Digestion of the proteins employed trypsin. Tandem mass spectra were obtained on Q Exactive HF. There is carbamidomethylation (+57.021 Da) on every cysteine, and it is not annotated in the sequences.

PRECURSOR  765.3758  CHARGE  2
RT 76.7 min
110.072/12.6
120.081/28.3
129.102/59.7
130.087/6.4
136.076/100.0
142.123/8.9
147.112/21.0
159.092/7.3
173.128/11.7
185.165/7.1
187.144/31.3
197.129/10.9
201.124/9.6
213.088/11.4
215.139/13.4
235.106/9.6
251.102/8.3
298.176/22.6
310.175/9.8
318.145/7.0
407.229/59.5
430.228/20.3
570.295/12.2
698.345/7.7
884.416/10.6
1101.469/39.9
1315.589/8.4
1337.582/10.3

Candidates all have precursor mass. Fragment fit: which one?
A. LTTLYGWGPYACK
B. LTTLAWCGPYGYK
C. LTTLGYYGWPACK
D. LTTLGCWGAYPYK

Candidate D, LTTLGCWGAYPYK.

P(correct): 0.99
Fragment annotation: y1-H2O 129.102; y1-NH3 130.087; Y immonium 136.076; y1 147.112; W immonium 159.092; a2 187.144; b2-H2O 197.129; b2 215.139; int(AY) 235.106; b3-H2O 298.176; y2 310.175; y3 407.229; y4 570.295; y6 698.345; y7 884.416; y9 1101.469; y11 1315.589